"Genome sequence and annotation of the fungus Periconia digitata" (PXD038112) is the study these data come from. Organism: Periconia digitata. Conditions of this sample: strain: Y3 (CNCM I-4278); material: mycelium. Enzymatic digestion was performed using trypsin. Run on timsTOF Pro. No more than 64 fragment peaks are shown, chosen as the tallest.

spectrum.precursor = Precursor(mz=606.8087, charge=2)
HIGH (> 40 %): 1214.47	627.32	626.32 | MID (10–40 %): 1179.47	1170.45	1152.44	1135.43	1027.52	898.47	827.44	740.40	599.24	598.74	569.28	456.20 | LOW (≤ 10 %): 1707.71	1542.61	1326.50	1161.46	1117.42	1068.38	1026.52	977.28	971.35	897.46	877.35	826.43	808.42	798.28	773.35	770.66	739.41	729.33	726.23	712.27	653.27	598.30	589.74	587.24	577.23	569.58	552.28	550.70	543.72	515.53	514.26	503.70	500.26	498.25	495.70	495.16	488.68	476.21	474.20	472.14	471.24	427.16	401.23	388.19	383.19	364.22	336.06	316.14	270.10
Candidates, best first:
#1 SVEASIPEPQR	high
Molecular formula: C51H85N15O19; Precursor mass error: -9.7 ppm; Matched intensity: 17%; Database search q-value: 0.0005; From protein: Alpha-1,4 glucan phosphorylase (PDIGIT_LOCUS213, A0A9W4XCY4); Position in protein: 53-63; Neutral mass: 1211.603 Da
Interpreted peaks: 316.14 -> b3 | 456.20 -> b5-H2O | 474.20 -> b5 | 569.28 -> b6-H2O | 598.30 -> prec-NH3++ | 626.32 -> y5 | 739.41 -> y6 | 808.42 -> y7-H2O | 826.43 -> y7 | 897.46 -> y8 | 1026.52 -> y9